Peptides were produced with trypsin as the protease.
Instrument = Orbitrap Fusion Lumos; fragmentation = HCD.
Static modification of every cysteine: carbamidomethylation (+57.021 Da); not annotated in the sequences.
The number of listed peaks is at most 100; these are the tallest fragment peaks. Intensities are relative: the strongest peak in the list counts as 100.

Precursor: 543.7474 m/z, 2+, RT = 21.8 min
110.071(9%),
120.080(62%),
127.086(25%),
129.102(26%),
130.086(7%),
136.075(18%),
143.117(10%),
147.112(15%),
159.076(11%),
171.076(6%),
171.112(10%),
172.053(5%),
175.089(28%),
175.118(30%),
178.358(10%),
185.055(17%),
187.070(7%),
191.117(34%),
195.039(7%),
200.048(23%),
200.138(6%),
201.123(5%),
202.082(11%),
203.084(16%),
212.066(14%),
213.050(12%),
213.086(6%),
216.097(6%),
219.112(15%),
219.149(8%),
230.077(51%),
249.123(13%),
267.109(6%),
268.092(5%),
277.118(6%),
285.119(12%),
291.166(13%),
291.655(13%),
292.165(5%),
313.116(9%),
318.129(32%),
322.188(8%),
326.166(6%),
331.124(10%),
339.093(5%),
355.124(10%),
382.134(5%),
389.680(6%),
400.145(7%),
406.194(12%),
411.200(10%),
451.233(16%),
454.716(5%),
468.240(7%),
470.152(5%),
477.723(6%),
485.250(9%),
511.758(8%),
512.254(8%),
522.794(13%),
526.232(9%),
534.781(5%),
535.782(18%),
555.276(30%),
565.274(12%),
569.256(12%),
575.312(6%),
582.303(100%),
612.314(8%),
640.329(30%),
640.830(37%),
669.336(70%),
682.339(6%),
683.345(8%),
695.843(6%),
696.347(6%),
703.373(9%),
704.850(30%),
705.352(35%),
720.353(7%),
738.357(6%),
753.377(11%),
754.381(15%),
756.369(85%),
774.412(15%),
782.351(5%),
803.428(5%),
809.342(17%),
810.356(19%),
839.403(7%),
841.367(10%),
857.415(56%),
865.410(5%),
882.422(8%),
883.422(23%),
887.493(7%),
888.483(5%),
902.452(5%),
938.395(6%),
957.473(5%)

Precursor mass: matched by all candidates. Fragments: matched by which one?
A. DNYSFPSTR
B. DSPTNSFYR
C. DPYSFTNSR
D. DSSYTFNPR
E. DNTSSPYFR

Answer E: DNTSSPYFR. Matched b and y ions: 3 for A, 2 for B, 2 for C, 1 for D and 10 for E.

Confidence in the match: firm
Identified fragments: 175.118 [y1], 322.188 [y2], 485.250 [y3], 582.303 [y4], 291.655 [y4++], 669.336 [y5], 756.369 [y6], 857.415 [y7], 230.077 [b2], 331.124 [b3], 565.274 [y4-NH3], 326.166 [y5-H2O++], 738.357 [y6-H2O], 839.403 [y7-H2O], 477.723 [y8-NH3++], 212.066 [b2-H2O], 213.050 [b2-NH3], 313.116 [b3-H2O], 400.145 [b4-H2O], 202.082 [a2], 120.080 [immonium F], 136.075 [immonium Y]